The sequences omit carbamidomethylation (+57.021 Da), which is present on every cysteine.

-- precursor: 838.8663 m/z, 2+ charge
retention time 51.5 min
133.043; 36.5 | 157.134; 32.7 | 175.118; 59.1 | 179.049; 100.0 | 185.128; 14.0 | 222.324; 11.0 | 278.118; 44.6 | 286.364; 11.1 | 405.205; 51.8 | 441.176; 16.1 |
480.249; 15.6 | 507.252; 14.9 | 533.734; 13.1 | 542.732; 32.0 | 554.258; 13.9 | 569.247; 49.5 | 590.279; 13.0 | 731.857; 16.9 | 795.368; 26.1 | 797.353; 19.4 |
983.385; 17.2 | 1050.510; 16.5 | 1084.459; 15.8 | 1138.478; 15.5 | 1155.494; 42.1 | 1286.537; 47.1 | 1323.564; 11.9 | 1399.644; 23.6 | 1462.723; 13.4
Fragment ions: y1 +C at 179.049, y2 +V at 278.118, b4 at 441.176, b5 +I at 554.258, b7 +NE at 797.353, b10 +GET at 1084.459, b10 2+ at 542.732, b11 +A at 1155.494, b12 +M at 1286.537, b11-NH3 at 1138.478, b11-H2O 2+ at 569.247, Imm-C(cam) at 133.043
Ranking: {"SSEHINEGETAMLVC": "99%"}
Elemental formula: C67H109N19O27S2; Calculated mass: 1675.7182 Da; Precursor mass error: -0.1 ppm; Explained intensity: 54%; Bond coverage: 8 of 14; Protein match: Basigin (BSG, P35613); Protein positions: 228-242; Taxon: Homo sapiens; Residues whose order the peaks leave open: S1-H4, N6-E7, G8-T10

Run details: Derived from Homo sapiens. Peptides were generated by digestion with trypsin. Instrument and fragmentation method: Orbitrap Exploris 480, HCD.